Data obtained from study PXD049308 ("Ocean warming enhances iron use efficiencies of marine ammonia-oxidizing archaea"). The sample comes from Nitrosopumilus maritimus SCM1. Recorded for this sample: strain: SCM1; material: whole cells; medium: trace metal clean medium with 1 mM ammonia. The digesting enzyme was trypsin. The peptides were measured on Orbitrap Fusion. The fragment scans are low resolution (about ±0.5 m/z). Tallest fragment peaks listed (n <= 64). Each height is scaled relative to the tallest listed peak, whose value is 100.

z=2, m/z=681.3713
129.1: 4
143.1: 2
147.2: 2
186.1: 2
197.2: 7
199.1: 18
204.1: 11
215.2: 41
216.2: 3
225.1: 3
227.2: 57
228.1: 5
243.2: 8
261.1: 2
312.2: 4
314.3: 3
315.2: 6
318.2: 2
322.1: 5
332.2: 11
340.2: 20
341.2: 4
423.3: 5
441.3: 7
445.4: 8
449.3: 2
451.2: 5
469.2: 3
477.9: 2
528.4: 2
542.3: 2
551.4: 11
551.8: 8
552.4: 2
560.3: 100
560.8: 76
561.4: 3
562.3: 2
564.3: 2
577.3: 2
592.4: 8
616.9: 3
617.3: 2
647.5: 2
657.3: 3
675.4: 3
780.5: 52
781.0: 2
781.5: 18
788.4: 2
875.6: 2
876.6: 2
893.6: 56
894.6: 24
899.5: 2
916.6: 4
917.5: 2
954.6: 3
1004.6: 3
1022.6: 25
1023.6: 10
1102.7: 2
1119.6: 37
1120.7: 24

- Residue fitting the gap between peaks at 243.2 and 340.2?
  The two peaks differ by 97.0; this matches proline (P), residue mass 97.1.

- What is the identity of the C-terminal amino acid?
  K, that is, lysine.

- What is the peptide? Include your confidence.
  ELPEITSFLQGK [0.99]

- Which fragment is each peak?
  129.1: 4 y1-H2O+
143.1: 2 unknown
147.2: 2 y1+
186.1: 2 y2-H2O+
197.2: 7 unknown
199.1: 18 unknown
204.1: 11 y2+
215.2: 41 a2+
216.2: 3 unknown
225.1: 3 b2-H2O+
227.2: 57 unknown
228.1: 5 unknown
243.2: 8 b2+
261.1: 2 unknown
312.2: 4 a3+
314.3: 3 y3-H2O+
315.2: 6 y3-NH3+
318.2: 2 unknown
322.1: 5 b3-H2O+
332.2: 11 y3+
340.2: 20 b3+
341.2: 4 unknown
423.3: 5 unknown
441.3: 7 a4+
445.4: 8 y4+
449.3: 2 unknown
451.2: 5 b4-H2O+
469.2: 3 b4+
477.9: 2 unknown
528.4: 2 unknown
542.3: 2 unknown
551.4: 11 y10-H2O++
551.8: 8 unknown
552.4: 2 unknown
560.3: 100 y10++
560.8: 76 unknown
561.4: 3 unknown
562.3: 2 unknown
564.3: 2 b5-H2O+
577.3: 2 unknown
592.4: 8 y5+
616.9: 3 y11++
617.3: 2 unknown
647.5: 2 unknown
657.3: 3 unknown
675.4: 3 unknown
780.5: 52 y7+
781.0: 2 unknown
781.5: 18 unknown
788.4: 2 unknown
875.6: 2 y8-H2O+
876.6: 2 unknown
893.6: 56 y8+
894.6: 24 y8+ isotope
899.5: 2 unknown
916.6: 4 unknown
917.5: 2 b8+
954.6: 3 unknown
1004.6: 3 y9-H2O+
1022.6: 25 y9+
1023.6: 10 y9+ isotope
1102.7: 2 y10-NH3+
1119.6: 37 y10+
1120.7: 24 y10+ isotope

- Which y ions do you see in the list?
  y1, y2, y3, y4, y5, y7, y8, y9, y10 and y11.